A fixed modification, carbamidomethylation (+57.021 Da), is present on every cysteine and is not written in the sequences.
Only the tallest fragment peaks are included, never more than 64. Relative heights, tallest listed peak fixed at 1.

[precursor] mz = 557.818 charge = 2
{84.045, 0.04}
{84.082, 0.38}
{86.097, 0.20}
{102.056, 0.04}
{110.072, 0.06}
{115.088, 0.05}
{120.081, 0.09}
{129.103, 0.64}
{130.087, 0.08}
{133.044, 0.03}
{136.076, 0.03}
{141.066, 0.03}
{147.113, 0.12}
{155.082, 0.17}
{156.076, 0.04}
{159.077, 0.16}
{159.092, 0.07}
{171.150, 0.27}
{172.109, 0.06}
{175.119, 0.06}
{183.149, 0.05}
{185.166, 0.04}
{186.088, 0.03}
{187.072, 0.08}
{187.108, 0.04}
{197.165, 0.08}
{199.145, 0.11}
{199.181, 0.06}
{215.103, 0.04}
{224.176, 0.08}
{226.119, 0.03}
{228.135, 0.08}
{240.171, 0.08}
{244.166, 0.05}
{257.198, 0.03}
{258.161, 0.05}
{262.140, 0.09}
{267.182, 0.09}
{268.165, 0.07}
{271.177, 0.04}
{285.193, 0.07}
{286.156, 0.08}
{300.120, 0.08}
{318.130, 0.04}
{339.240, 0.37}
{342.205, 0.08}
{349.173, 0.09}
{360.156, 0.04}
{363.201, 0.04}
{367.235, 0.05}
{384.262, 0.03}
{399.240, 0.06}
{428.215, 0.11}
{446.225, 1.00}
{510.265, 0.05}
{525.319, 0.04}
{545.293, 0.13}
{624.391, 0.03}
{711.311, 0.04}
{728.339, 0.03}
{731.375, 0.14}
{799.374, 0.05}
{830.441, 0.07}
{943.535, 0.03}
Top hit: [Carbamyl]-KLVWVPSDK
Estimated probability: 0.99
Modifications: carbamylation on the N-terminus | Formula: C52H83N13O14 | Theoretical neutral mass: 1113.6182 Da | Bonds covered: 8 of 8 | From protein: Myosin-9 (MYH9, P35579) | Species: Homo sapiens
Marked peaks: 84.08: imm(K-NH3), 86.10: imm(L/I), 129.10: y1-H2O, 130.09: y1-NH3, 147.11: y1, 159.09: imm(W), 172.11: b1, 215.10: y4-NH3 2+, 257.20: a2, 262.14: y2, 267.18: b2-H2O, 268.17: b2-NH3, 285.19: b2, 300.12: int. PSD, 349.17: y3, 367.24: b3-NH3, 384.26: b3, 399.24: int. LVW, 428.22: y4-H2O, 446.23: y4, 545.29: y5, 731.38: y6, 830.44: y7, 943.54: y8

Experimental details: The sample was obtained from Homo sapiens. Digestion enzyme: trypsin. Fragmented by HCD.